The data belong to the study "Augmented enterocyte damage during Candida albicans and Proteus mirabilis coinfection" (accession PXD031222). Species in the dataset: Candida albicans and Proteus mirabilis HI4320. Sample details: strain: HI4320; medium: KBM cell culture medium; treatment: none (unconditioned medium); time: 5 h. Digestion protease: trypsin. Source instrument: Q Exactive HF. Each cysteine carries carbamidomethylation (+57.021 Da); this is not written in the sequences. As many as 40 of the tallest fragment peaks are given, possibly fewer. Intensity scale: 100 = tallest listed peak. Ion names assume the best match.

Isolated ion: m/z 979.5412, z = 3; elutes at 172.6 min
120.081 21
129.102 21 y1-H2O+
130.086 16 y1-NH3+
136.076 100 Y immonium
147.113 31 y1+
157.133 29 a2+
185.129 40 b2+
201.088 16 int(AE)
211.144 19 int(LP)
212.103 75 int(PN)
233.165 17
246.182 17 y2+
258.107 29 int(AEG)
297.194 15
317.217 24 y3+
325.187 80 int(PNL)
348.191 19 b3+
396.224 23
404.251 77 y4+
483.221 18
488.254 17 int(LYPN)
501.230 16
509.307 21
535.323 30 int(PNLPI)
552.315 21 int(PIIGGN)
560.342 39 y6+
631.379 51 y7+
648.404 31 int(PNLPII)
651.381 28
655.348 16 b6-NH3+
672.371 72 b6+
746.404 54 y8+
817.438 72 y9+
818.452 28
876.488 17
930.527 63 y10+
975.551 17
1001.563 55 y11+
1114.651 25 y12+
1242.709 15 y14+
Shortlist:
- ALYPNLPIIGGNVATAEGALALADAGVSAVK, 99%
PTMs: none
Formula: C132H218N34O41
Share of listed intensity explained: 84%
Backbone bonds with an ion: 15 of 30
Protein: Inosine-5'-monophosphate dehydrogenase (guaB, B4EY60)
Position in protein: 266-296
Protein's organism: Proteus mirabilis
Order not fixed by the main ion series: A1-L2, P4-L6, P7-E17, G18-A19, G26-V27